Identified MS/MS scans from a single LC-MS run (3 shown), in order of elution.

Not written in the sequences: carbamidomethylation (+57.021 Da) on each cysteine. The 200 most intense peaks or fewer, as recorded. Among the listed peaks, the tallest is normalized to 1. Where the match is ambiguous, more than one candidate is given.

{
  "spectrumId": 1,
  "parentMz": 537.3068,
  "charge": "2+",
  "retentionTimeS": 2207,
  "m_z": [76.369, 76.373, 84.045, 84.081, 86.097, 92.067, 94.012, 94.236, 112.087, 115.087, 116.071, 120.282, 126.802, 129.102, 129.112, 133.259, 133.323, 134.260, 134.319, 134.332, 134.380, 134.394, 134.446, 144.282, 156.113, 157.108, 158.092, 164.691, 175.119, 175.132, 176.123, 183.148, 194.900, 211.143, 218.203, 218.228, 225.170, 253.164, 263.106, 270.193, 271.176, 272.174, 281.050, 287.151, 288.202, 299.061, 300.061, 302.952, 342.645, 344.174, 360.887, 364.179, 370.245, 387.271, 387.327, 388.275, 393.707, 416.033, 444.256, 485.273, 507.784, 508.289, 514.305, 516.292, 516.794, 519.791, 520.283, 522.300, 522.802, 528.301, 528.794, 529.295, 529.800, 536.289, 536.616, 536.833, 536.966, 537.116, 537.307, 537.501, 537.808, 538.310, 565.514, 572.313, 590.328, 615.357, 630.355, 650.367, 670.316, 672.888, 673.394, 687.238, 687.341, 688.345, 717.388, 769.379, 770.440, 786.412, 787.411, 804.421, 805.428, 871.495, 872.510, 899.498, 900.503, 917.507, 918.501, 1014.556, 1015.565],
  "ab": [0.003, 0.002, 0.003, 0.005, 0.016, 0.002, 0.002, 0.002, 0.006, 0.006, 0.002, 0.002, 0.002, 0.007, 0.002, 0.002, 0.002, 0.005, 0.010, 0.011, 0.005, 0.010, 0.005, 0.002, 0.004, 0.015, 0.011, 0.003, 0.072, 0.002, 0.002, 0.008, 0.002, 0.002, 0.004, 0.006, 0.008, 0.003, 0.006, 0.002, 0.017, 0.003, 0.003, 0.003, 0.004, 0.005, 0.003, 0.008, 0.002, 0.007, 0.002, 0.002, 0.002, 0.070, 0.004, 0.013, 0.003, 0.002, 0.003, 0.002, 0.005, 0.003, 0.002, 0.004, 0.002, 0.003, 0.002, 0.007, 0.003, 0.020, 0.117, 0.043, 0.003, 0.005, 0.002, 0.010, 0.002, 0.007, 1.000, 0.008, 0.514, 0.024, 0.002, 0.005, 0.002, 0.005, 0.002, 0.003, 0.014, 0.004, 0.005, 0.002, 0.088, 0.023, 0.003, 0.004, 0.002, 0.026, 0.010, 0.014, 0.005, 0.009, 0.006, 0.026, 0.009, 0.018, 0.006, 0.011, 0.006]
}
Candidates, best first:
#1 RLSSQDVLR (high)
Modifications: none
Error: +0.1 ppm
Species: Homo sapiens
Order not fixed by the main ion series: none
Interpreted peaks:
175.119 → y1
288.202 → y2
387.271 → y3
630.355 → y5
717.388 → y6
804.421 → y7
917.507 → y8
270.193 → b2
444.256 → b4
572.313 → b5
687.341 → b6
344.174 → b6^2+
786.412 → b7
393.707 → b7^2+
899.498 → b8
157.108 → y1-18
158.092 → y1-17
271.176 → y2-17
370.245 → y3-17
485.273 → y4-17
253.164 → b2-17
670.316 → b6-17
769.379 → b7-17
129.112 → a1
871.495 → a8
528.301 → precursor-18^2+
528.794 → precursor-17^2+
537.307 → precursor^2+
84.045 → Imm-Q-17
86.097 → Imm-L/I
112.087 → Imm-R-17
176.123 → y1 isotope
388.275 → y3 isotope
529.295 → precursor-17^2+ isotope
529.800 → precursor-17^2+ 2nd isotope
537.808 → precursor^2+ isotope
538.310 → precursor^2+ 2nd isotope
688.345 → b6 isotope
787.411 → b7 isotope
805.428 → y7 isotope
900.503 → b8 isotope

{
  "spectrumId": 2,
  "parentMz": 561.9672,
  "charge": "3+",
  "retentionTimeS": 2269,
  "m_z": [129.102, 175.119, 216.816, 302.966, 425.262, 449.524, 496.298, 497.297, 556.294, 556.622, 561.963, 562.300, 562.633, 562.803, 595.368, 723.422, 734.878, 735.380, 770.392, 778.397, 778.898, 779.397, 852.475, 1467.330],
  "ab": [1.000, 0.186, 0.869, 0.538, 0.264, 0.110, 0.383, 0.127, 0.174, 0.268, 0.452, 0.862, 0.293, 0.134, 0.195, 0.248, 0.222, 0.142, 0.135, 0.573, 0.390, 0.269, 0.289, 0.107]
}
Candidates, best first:
#1 KSDMLEKEQVAHIR (high)
Modifications: none
Error: +1.4 ppm
Species: Homo sapiens
Order not fixed by the main ion series: D3-K7, H12-I13
Interpreted peaks:
175.119 → y1
425.262 → y3
496.298 → y4
595.368 → y5
723.422 → y6
852.475 → y7
734.878 → y12^2+
778.397 → y13^2+
556.294 → precursor-17^3+
561.963 → precursor^3+
497.297 → y4 isotope
562.300 → precursor^3+ isotope
562.633 → precursor^3+ 2nd isotope
735.380 → y12^2+ isotope
778.898 → y13^2+ isotope
779.397 → y13^2+ 2nd isotope

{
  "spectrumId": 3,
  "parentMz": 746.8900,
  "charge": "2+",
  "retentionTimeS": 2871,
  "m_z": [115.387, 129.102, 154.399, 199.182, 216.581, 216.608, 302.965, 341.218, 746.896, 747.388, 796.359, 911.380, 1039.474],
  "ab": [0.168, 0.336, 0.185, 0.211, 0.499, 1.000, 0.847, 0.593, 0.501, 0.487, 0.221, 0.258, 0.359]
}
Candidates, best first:
#1 LLNLKDSSMADASK (fairly high)
Modifications: none
Error: +3.4 ppm
Species: Homo sapiens
Order not fixed by the main ion series: L1-N3, S7-K14
Interpreted peaks:
796.359 → y8
911.380 → y9
1039.474 → y10
341.218 → b3
129.102 → y1-18
199.182 → a2

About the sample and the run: organism=Homo sapiens. Sample conditions: strain: HEK293; material: cells; extract: FLAG immunoprecipitation. The digesting enzyme was trypsin. Instrument: Q Exactive HF; fragmentation: HCD.